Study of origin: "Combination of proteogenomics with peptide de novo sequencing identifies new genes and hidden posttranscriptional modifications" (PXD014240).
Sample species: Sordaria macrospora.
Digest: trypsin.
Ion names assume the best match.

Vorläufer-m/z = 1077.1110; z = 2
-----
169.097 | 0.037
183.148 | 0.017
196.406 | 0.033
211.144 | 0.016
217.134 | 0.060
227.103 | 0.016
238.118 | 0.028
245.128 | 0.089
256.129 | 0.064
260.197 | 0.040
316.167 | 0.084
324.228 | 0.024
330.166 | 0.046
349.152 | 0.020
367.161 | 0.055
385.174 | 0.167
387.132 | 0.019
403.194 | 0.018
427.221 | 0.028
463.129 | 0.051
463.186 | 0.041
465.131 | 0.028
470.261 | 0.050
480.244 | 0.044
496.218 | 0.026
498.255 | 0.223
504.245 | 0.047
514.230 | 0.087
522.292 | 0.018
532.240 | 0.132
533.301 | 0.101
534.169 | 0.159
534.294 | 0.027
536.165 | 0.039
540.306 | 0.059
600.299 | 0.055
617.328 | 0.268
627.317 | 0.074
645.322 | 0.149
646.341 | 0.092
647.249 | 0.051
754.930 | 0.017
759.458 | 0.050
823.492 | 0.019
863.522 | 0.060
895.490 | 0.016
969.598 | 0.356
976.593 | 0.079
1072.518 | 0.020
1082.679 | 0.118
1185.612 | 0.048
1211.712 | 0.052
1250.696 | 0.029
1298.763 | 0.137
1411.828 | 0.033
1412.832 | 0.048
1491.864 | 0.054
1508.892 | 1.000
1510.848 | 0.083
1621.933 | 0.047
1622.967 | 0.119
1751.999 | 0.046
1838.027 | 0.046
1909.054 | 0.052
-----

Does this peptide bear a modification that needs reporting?
None to report.

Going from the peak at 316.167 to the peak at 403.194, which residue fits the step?
The gap amounts to 87.027; the matching residue is serine (S) at residue mass 87.032.

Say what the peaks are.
{"260.197": "y2 +LK", "533.301": "y5 +SGE", "759.458": "y7 +LI", "969.598": "y9 +PL", "1082.679": "y10 +L", "1211.712": "y11 +E", "1298.763": "y12 +S", "1411.828": "y13 +L", "1508.892": "y14 +P", "1838.027": "y17 +SEL", "1909.054": "y18 +A", "245.128": "b2 +FP", "316.167": "b3 +A", "403.194": "b4 +S", "532.240": "b5 +E", "645.322": "b6 +L", "1491.864": "y14-NH3", "514.230": "b5-H2O", "627.317": "b6-H2O", "217.134": "a2", "504.245": "a5", "617.328": "a6", "169.097": "int PA", "183.148": "int LP-CO", "211.144": "int LP", "238.118": "int PAS-H2O", "256.129": "int PAS", "324.228": "int LPL", "330.166": "int SEL", "385.174": "int PASE", "427.221": "int SELP", "498.255": "int PASEL", "1412.832": "y13 iso1"}

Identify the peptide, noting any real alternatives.
- FPASELPLSELPLLISGELK	0.99

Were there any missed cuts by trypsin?
Count: 0.